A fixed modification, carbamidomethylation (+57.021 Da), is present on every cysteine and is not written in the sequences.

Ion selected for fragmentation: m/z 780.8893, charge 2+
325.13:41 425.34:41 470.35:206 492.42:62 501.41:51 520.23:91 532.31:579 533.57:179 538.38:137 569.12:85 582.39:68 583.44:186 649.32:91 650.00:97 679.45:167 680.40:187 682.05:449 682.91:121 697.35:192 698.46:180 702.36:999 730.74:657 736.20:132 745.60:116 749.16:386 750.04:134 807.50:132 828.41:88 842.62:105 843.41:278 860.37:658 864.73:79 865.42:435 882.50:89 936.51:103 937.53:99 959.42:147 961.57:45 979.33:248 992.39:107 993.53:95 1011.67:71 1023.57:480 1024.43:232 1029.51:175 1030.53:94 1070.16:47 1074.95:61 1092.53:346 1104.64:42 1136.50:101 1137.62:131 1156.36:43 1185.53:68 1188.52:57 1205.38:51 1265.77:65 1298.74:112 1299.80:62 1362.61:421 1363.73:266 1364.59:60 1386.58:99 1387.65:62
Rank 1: TPPELSEQM(+15.99)PFIR
How sure: almost certain
Molecular formula: C69H109N17O22S
Theoretical neutral mass: 1559.7654 Da
Intensity explained: 42%
Bonds covered: 10 of 12
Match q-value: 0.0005
From protein: DNA polymerase I (polA, O34996)
Location: 82-94
Organism: Bacillus subtilis
Fragment matches:
730.74 y12^2+
532.31 y4
1023.57 y8
682.05 y11^2+
865.42 b8-17
1362.61 y11
1363.73 y11 M+1
1024.43 y8 M+1
1029.51 b9
679.45 y5
538.38 b5
807.50 y6
936.51 y7
1136.50 y9
1386.58 b12
1030.53 b9 M+1
882.50 b8
569.12 y9^2+
1265.77 y10
1387.65 b12 M+1
425.34 b4

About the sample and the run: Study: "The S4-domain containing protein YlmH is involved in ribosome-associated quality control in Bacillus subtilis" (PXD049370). Source species: Bacillus subtilis subsp. subtilis str. 168. The study looks for new ribosome rescue factors in Bacillus subtilis and identifies YlmH as a ribosome-associated quality control factor. Proteomics of anti-FLAG pull-downs (YlmH-FLAG, other tagged proteins and an untagged control) confirmed that YlmH co-purifies with 50S ribosomal subunit proteins. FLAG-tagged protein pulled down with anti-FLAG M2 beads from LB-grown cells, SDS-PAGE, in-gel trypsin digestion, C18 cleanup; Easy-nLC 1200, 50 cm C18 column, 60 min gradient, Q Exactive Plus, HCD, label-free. Sample conditions: strain: 168; material: cells; medium: LB; extract: anti-FLAG affinity pull-down, in-gel tryptic digest. Proteolytic enzyme: trypsin. MS instrument: Q Exactive Plus. Fragment masses are of low resolution, good to about 0.5 m/z.